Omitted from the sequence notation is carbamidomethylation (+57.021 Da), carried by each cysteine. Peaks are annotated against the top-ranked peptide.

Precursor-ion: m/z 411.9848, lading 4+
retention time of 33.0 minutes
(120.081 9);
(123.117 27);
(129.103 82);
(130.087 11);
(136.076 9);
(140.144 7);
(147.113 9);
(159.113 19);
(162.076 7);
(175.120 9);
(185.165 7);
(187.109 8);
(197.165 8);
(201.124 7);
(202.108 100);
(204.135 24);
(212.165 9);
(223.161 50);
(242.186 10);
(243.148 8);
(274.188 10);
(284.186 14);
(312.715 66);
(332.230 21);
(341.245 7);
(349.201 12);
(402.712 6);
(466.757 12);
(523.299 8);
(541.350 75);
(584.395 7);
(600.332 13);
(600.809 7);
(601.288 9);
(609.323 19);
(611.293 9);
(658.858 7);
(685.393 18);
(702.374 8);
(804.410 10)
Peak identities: y1 +K (147.113), y2 +G (204.135), y3 +K (332.230), y4^2+ +L (223.161), y7 +DED (804.410), y7^2+ (402.712), y8^2+ +K (466.757), y9^2+ +L (523.299), y9^3+ (349.201), y11^2+ +GD (609.323), y12^2+ +V (658.858), y13^2+ +S (702.374), b2 +KL (242.186), b6 (600.332), b11^2+ (600.809), y1-H2O (129.103), y1-NH3 (130.087), y2-NH3 (187.109)
Peptide candidates: {"KLSVGDLKDEDLKGK": 0.99}
Calculated mass: 1643.9094 Da | Explained intensity: 42% | Cleavages seen: 10 of 14 | Protein: Phosphoglycerate kinase (Esi_0151_0005, D8LFP9) | Protein positions: 47-61 | Protein's organism: Ectocarpus siliculosus

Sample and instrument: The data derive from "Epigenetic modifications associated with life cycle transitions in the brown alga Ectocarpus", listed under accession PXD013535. The sample was obtained from Ectocarpus siliculosus. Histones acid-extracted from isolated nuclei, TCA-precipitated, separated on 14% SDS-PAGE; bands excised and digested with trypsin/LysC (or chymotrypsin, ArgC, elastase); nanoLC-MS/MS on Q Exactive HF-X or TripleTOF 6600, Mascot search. Experimental condition: strain: Ec32; material: histones from isolated nuclei; extract: acid-extracted histones, SDS-PAGE gel band, protease digest. Digestion: trypsin. Instrument used: Q Exactive HF-X. Fragmentation used: HCD.